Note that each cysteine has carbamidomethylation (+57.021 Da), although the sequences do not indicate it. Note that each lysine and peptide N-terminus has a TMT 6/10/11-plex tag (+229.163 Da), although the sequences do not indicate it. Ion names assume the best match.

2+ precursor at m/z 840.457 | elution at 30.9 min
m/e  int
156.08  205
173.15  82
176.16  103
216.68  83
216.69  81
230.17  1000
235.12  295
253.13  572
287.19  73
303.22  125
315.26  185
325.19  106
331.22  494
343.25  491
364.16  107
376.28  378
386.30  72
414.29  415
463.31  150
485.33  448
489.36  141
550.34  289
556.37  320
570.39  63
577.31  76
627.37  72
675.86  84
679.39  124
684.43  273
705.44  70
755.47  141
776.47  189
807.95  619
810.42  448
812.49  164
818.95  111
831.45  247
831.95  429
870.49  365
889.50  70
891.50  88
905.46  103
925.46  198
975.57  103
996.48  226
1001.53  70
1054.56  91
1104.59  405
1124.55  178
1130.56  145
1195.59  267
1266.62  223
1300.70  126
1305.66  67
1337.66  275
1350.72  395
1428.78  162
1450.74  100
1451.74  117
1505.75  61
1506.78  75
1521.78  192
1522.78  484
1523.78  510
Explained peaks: {"230.17": "whole tag", "315.26": "a1", "343.25": "b1", "376.28": "y1", "386.30": "a2", "414.29": "b2", "463.31": "y2", "485.33": "b3", "550.34": "y3", "556.37": "b4", "679.39": "y4", "684.43": "b5", "755.47": "b6", "810.42": "y5", "831.45": "p-H2O^2", "831.95": "p-NH3^2", "870.49": "b7", "925.46": "y6", "996.48": "y7", "1001.53": "b8", "1124.55": "y8", "1130.56": "b9", "1195.59": "y9", "1266.62": "y10", "1337.66": "y11"}
Candidates:
1. LAAAQADMESSK (0.99)
Mods: only the fixed ones
Backbone bonds with an ion: 11 of 11

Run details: Species: Rattus norvegicus. Experimental condition: material: adenohypophysis; multiplexed conditions: negative control and GnRH (gonadorelin) treated. The digestion used trypsin. MS2 spectra: HCD, acquired on Q Exactive HF.